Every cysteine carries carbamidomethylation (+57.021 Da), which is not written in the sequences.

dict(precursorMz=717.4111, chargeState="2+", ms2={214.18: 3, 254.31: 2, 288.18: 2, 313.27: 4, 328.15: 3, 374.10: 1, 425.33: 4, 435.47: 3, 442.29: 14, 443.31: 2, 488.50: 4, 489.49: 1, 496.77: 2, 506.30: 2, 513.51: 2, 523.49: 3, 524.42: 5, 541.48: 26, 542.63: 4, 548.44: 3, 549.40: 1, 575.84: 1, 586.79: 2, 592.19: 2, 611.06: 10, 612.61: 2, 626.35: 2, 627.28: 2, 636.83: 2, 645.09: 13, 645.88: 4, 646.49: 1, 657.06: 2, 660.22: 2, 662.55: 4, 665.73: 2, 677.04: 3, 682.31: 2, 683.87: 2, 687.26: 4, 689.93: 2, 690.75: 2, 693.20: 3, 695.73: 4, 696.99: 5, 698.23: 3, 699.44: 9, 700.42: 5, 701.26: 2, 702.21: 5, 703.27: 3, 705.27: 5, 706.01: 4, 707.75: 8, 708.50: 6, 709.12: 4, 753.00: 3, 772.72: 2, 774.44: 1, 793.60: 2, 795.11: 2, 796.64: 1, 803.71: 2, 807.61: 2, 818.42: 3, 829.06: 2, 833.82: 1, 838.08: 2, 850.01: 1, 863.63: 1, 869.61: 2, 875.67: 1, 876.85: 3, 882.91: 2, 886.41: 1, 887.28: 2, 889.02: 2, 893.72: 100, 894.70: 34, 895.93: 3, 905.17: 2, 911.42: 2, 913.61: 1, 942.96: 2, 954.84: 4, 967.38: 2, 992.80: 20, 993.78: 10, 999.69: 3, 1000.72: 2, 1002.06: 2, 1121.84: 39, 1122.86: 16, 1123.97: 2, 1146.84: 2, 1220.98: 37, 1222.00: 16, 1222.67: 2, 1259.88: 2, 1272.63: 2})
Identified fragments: y3 435.47, y4 548.44, y5 695.73, y7 893.72, y8 992.80, y9 1121.84, y10 1220.98, y10²⁺ 611.06, b2 214.18, b3 313.27, b4 442.29, b5 541.48, b9 999.69, b4-NH3 425.33, b5-H2O 523.49, b5-NH3 524.42, a5 513.51, b4 13C 443.31, b5 13C 542.63, y4 13C 549.40, y7 13C 894.70, y8 13C 993.78, b9 13C 1000.72, y9 13C 1122.86, y10 13C 1222.00
Assignment: NVVEVPTFLFIR, 99%
Theoretical neutral mass: 1432.8078 Da | Share of listed intensity explained: 65% | Cleavages seen: 7 of 11 | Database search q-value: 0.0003 | Observed mass: 1432.808 Da | Order not shown by the fragments: N1-V2, P6-T7, F10-R12

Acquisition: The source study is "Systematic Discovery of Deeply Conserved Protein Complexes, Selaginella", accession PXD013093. Sample organism: Selaginella moellendorffii. Sample details: run type: fraction series; material: green tissue; extract: native protein extract, size exclusion chromatography; fraction: SEC fraction 30. Cleaved with trypsin. The measurements were made on Orbitrap Fusion Lumos. Fragment masses are of low resolution, good to about 0.5 m/z.